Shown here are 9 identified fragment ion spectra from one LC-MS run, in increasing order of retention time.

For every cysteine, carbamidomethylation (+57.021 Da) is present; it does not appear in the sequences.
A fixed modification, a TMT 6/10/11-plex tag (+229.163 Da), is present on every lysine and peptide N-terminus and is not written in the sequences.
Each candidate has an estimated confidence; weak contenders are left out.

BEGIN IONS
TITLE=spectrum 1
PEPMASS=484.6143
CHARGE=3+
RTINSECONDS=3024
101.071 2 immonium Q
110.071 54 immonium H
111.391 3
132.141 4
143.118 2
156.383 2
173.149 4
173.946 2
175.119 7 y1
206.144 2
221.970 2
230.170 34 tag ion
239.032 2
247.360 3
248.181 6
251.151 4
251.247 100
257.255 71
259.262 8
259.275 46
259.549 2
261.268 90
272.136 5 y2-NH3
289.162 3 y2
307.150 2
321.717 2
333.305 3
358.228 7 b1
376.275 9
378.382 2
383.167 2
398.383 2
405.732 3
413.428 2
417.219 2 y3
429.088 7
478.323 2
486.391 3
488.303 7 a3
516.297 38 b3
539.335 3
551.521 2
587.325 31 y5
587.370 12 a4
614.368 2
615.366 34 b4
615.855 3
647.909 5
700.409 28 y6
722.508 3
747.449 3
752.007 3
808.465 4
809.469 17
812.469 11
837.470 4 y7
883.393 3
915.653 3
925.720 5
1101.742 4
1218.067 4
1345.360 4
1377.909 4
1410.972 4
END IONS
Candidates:
1. QSAVHLAVQNR [99%]
Molecular formula: C59[13C]4H107N20[15N]O18; Mass error: +0.2 ppm; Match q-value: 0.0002

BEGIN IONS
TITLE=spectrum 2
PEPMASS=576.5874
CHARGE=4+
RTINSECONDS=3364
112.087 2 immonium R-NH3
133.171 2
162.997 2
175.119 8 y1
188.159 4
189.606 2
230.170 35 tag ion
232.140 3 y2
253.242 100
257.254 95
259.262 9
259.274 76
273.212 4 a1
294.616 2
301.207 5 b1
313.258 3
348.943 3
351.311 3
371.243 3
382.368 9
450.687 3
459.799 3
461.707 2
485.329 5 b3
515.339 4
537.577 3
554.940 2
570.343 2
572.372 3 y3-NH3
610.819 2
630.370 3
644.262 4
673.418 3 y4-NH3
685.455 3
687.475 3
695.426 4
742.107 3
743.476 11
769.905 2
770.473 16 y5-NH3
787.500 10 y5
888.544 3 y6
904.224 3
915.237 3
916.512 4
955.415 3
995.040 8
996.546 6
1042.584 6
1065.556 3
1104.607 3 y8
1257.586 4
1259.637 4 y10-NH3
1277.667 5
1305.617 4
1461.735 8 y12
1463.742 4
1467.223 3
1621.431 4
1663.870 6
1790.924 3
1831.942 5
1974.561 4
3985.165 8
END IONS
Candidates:
1. AALKGQGDESTPTKGR [90%]
Molecular formula: C90[13C]12H174N25[15N]3O31; Mass error: -0.4 ppm; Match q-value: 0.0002

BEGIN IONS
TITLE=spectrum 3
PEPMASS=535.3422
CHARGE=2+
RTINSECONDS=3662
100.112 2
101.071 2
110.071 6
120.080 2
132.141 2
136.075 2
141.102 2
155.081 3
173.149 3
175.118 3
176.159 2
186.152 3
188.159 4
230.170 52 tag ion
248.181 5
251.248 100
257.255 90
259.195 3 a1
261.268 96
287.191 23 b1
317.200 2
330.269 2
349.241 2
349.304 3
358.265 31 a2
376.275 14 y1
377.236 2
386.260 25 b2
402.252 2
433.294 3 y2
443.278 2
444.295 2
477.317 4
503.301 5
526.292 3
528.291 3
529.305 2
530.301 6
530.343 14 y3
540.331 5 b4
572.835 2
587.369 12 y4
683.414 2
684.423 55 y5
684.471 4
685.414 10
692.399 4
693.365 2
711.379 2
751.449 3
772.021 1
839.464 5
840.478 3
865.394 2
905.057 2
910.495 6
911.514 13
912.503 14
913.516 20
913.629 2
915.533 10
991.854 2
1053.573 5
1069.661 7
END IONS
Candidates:
1. GVPGPGK [99%]
Molecular formula: C43[13C]8H86N10[15N]2O12; Mass error: +0.1 ppm; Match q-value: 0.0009

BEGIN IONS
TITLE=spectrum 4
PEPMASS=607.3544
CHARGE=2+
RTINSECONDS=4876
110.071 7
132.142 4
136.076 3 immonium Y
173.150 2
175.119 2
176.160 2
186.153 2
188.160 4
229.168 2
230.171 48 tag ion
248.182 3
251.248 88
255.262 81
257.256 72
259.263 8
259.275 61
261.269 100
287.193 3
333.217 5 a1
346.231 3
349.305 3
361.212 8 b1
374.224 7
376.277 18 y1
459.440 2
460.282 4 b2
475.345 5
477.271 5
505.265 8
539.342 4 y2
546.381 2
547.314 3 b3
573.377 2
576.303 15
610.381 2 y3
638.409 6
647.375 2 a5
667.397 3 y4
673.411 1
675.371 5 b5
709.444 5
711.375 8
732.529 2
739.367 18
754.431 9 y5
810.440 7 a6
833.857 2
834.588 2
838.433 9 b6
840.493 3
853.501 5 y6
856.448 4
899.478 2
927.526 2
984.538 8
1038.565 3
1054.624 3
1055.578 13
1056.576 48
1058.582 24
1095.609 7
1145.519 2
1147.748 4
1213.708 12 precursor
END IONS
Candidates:
1. MVSGAYK [90%]
Molecular formula: C49[13C]8H94N10[15N]2O14S; Mass error: +0.0 ppm; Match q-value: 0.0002

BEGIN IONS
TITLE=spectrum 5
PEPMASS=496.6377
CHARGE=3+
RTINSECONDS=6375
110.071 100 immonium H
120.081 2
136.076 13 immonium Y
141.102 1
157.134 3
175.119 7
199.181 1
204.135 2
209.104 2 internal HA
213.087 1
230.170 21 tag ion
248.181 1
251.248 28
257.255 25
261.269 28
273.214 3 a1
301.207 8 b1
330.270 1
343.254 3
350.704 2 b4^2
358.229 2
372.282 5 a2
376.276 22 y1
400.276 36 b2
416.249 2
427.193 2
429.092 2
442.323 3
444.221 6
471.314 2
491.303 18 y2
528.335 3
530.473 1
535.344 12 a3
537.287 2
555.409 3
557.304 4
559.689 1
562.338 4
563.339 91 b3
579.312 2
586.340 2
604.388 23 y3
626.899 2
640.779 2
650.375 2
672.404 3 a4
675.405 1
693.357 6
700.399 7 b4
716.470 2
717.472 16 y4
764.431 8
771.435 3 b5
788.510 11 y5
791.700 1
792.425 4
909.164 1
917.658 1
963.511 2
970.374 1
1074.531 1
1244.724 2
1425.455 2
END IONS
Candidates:
1. AVYHALLDK [99%]
Molecular formula: C64[13C]8H116N14[15N]2O17; Mass error: -0.0 ppm; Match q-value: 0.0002

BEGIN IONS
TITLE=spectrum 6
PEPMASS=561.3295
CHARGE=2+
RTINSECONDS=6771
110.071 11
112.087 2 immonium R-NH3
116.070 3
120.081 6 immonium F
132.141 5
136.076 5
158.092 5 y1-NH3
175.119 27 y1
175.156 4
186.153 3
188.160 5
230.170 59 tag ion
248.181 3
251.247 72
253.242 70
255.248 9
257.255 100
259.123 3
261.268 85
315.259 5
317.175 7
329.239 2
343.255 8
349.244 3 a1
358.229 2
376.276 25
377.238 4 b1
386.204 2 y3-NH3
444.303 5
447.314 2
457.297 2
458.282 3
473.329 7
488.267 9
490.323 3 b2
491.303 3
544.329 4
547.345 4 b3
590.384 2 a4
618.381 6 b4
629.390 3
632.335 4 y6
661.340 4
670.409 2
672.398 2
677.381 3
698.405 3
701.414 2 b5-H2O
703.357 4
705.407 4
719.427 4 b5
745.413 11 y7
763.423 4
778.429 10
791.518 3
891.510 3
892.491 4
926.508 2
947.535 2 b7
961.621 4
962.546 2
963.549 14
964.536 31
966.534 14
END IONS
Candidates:
1. FIGATLDR [90%]
Molecular formula: C48[13C]4H85N12[15N]O14; Mass error: +0.1 ppm; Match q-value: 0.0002

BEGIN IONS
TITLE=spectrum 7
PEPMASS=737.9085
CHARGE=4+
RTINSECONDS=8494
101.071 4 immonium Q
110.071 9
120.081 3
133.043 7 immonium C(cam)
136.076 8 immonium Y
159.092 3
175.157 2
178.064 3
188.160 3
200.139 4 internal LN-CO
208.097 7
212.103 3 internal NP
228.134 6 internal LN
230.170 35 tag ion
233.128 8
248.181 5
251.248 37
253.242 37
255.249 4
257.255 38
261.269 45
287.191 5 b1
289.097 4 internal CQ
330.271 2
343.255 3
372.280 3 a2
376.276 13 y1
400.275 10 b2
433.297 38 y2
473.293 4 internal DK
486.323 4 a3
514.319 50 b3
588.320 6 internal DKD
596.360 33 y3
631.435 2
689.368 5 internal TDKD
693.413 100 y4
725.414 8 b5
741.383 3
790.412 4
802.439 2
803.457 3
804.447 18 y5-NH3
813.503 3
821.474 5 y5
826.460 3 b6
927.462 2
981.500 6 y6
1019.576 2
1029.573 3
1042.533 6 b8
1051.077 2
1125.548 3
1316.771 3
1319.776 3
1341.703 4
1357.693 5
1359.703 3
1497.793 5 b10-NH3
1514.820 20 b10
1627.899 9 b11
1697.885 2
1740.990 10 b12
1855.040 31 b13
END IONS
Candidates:
1. GLNPNTTDKDLINLCQPYGK [99%]
Molecular formula: C121[13C]12H217N30[15N]3O39S; Mass error: +0.1 ppm; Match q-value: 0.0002

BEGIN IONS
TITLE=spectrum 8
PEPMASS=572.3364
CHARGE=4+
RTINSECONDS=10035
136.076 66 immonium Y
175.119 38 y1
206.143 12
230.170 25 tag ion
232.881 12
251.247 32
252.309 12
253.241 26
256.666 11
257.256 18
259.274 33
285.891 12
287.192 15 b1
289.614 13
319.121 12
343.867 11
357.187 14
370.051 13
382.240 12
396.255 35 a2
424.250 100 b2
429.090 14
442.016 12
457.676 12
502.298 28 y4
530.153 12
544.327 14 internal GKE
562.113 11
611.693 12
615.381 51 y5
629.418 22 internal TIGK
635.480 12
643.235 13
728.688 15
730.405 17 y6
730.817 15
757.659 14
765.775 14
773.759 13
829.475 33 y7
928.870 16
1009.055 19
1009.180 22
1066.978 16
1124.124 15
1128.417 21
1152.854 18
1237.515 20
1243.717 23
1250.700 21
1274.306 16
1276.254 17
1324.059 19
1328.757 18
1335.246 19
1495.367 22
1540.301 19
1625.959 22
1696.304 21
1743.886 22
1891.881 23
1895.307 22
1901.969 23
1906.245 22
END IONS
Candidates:
1. GHYTIGKEIVDLVLDR [90%]
Molecular formula: C98[13C]8H174N24[15N]2O29; Mass error: +0.7 ppm; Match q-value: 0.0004

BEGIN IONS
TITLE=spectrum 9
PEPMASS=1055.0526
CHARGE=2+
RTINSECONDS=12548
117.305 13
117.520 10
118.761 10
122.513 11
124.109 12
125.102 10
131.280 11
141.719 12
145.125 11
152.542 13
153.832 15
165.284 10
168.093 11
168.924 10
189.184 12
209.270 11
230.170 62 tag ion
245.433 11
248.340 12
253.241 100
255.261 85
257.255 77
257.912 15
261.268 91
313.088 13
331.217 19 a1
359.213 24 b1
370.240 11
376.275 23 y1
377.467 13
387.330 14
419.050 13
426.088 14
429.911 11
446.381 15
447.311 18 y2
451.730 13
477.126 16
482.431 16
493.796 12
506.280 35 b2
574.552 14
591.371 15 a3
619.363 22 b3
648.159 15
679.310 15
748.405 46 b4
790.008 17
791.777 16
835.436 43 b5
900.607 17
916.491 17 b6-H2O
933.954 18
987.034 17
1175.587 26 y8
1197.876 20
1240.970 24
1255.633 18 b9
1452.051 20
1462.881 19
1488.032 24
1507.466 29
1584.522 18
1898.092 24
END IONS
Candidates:
1. EFLESVSFSEMFAK [99%]
Molecular formula: C92[13C]8H151N17[15N]2O28S; Mass error: +0.0 ppm; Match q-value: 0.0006

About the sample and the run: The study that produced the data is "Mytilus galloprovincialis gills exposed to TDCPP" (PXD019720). The specimen is from Mytilus galloprovincialis. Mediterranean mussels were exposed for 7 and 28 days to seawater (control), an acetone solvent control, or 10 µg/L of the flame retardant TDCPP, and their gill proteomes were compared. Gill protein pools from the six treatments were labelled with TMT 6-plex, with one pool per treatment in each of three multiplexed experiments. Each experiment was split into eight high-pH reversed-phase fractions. Conditions of this sample: run type: fraction series; material: gills; mixed conditions: control, solvent control (acetone) and TDCPP 10 µg/L at 7 and 28 days; extract: high pH reversed-phase peptide fraction; fraction: fraction 6. Cleavage enzyme: trypsin. The peptides were measured on LTQ Orbitrap Elite.